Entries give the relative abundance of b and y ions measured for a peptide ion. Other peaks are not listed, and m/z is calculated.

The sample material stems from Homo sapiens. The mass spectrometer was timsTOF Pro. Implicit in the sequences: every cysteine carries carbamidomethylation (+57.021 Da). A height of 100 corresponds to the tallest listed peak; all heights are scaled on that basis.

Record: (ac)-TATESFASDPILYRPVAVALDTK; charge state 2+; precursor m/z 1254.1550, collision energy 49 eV
248.160,89 = y2;
363.187,69 = y3;
476.271,40 = y4;
532.225,31 = b5;
547.309,54 = y5;
646.377,90 = y6;
679.293,64 = b6;
717.414,81 = y7;
837.362,79 = b8;
913.535,100 = y9;
952.389,77 = b9;
1232.700,19 = y11;
1555.921,16 = y14

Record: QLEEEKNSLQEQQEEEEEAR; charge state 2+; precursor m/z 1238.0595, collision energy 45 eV
629.278,56 = b5;
633.284,64 = y5;
1019.428,100 = y8;
1199.590,98 = b10;
1517.671,40 = y12

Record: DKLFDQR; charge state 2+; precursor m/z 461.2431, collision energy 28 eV
244.129,78 = b2;
303.178,84 = y2;
357.213,38 = b3;
418.204,37 = y3;
504.282,33 = b4;
565.273,50 = y4;
619.309,16 = b5;
678.357,100 = y5

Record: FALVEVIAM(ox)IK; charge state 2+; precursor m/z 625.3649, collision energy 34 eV
219.113,56 = b2;
260.197,32 = y2;
332.197,47 = b3;
407.232,36 = y3;
431.265,25 = b4;
478.269,36 = y4;
560.308,14 = b5;
591.353,64 = y5;
659.376,21 = b6;
690.422,31 = y6;
772.460,18 = b7;
819.464,100 = y7;
843.497,7 = b8;
918.533,48 = y8;
1031.617,12 = y9;
1102.654,15 = y10

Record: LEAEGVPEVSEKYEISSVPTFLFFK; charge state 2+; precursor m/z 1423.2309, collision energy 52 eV
294.181,96 = y2;
441.250,87 = y3;
500.235,100 = b5;
599.304,12 = b6;
696.356,32 = b7;
825.399,48 = b8;
899.503,82 = y7;
1268.637,60 = b12

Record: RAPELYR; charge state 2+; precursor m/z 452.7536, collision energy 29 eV
228.146,37 = b2;
325.198,51 = b3;
338.182,39 = y2;
451.266,100 = y3;
454.241,42 = b4;
567.325,85 = b5;
580.309,54 = y4;
677.362,53 = y5;
730.388,40 = b6;
748.399,67 = y6

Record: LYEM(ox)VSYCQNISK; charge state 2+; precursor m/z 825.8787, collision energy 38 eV
234.145,35 = y2;
277.155,57 = b2;
347.229,15 = y3;
406.197,80 = b3;
461.272,38 = y4;
553.233,100 = b4;
589.330,59 = y5;
652.301,51 = b5;
739.333,23 = b6;
749.361,53 = y6;
902.396,7 = b7;
912.424,54 = y7;
999.456,80 = y8;
1062.427,33 = b8;
1098.525,31 = y9;
1245.560,23 = y10;
1374.603,7 = y11;
1537.666,22 = y12

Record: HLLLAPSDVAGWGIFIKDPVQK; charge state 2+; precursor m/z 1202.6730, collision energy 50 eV
251.150,33 = b2;
364.234,46 = b3;
374.240,48 = y3;
471.293,100 = y4;
477.318,83 = b4;
548.355,92 = b5;
586.320,66 = y5;
714.414,24 = y6;
847.467,39 = b8;
946.536,26 = b9;
974.567,28 = y8;
1074.594,55 = b11

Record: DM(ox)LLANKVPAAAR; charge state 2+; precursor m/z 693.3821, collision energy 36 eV
263.070,73 = b2;
317.193,8 = y3;
376.154,34 = b3;
485.283,100 = y5;
489.238,31 = b4;
560.275,15 = b5;
584.352,40 = y6;
712.446,39 = y7;
826.489,36 = y8;
897.526,77 = y9;
901.481,22 = b8;
1010.611,6 = y10;
1123.695,25 = y11

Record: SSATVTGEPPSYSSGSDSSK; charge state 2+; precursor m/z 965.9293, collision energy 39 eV
347.156,84 = b4;
446.225,28 = b5;
523.236,47 = y5;
547.272,72 = b6;
580.257,50 = y6;
604.294,90 = b7;
667.289,59 = y7;
733.336,100 = b8;
754.321,12 = y8;
1004.417,57 = y10;
1101.469,42 = y11;
1198.522,26 = y12;
1327.565,36 = y13;
1384.586,49 = y14